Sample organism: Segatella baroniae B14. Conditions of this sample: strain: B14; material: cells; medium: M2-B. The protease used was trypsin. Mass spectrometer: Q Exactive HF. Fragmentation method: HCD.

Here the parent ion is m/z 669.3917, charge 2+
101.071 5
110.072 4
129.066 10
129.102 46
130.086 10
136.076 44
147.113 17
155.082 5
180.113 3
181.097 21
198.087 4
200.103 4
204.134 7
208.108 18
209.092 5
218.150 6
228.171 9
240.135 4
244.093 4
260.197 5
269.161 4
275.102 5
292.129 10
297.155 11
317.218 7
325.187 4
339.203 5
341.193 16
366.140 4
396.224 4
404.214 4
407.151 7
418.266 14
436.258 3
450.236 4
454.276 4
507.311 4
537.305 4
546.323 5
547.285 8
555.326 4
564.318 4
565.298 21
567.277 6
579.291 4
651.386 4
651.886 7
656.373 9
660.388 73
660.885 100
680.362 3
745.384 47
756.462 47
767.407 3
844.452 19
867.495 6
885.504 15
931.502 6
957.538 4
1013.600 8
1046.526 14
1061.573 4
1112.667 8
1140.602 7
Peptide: QPVKEPLQTGLK [0.99]
PTMs: none; Elemental formula: C60H104N16O18; Error: -1.9 ppm; Share of listed intensity explained: 56%; Backbone bonds with an ion: 9 of 11; Residues whose order the peaks leave open: Q1-P2, P6-L7
Assignments: y1 = 147.113 | y2 = 260.197 | y3 = 317.218 | y4 = 418.266 | y5 = 546.323 | y7 = 756.462 | y8 = 885.504 | y9 = 1013.600 | y10 = 1112.667 | b3 = 325.187 | y1-H2O = 129.102 | y1-NH3 = 130.086 | y8-H2O = 867.495 | b2-H2O = 208.108 | b2-NH3 = 209.092 | b4-NH3 = 436.258 | b5-H2O = 564.318 | b5-NH3 = 565.298 | a1 = 101.071 | precursor-H2O^2 = 660.388 | precursor-NH3^2 = 660.885 | int(VK) = 228.171 | int(PLQ) = 339.203